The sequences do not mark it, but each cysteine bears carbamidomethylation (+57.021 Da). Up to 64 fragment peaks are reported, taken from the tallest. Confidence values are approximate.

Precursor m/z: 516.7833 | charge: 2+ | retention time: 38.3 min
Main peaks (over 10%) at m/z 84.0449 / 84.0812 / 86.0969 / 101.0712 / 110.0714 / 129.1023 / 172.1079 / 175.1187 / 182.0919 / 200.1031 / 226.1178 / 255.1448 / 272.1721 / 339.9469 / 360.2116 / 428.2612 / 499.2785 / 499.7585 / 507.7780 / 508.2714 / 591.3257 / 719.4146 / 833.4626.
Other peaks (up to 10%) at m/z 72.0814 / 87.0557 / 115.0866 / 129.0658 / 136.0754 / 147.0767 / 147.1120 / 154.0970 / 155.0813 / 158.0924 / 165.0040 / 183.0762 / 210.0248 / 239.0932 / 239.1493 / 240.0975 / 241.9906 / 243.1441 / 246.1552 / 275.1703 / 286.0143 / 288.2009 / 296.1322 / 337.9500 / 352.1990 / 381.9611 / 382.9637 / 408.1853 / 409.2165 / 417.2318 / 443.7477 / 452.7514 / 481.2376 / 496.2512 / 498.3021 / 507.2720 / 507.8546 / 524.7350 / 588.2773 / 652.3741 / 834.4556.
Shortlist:
#1 QANKYGVPR - confident, 99%
PTMs: none; Molecular formula: C45H73N15O13; Precursor mass error: +0.8 ppm; Intensity explained: 66%; Bonds covered: 7 of 8; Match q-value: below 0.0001; Protein: Elongation factor G 1 (fusA, Q9HWD2); Residues: 129-137; Organism: Pseudomonas aeruginosa; Observed mass: 1031.552 Da
Peak annotations: 72.0814: V immonium | 84.0449: Q-NH3 immonium | 84.0812: K-NH3 immonium | 87.0557: N immonium | 101.0712: a(1) | 136.0754: Y immonium | 158.0924: y(1)-NH3 | 172.1079: a(2) | 175.1187: y(1) | 182.0919: b(2)-H2O | 183.0762: b(2)-NH3 | 200.1031: b(2) | 243.1441: internal NK | 255.1448: y(2)-NH3 | 272.1721: y(2) | 296.1322: b(3)-H2O | 360.2116: y(6)++ | 417.2318: y(7)++ | 428.2612: y(4) | 452.7514: y(8)++ | 507.7780: p-H2O++ | 508.2714: p-NH3++ | 588.2773: b(5)-NH3 | 591.3257: y(5) | 719.4146: y(6) | 833.4626: y(7)

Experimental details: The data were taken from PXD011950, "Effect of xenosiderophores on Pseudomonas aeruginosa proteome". This one is from Pseudomonas aeruginosa PAO1. The protease used was trypsin. The experiment used Q Exactive as its mass spectrometer.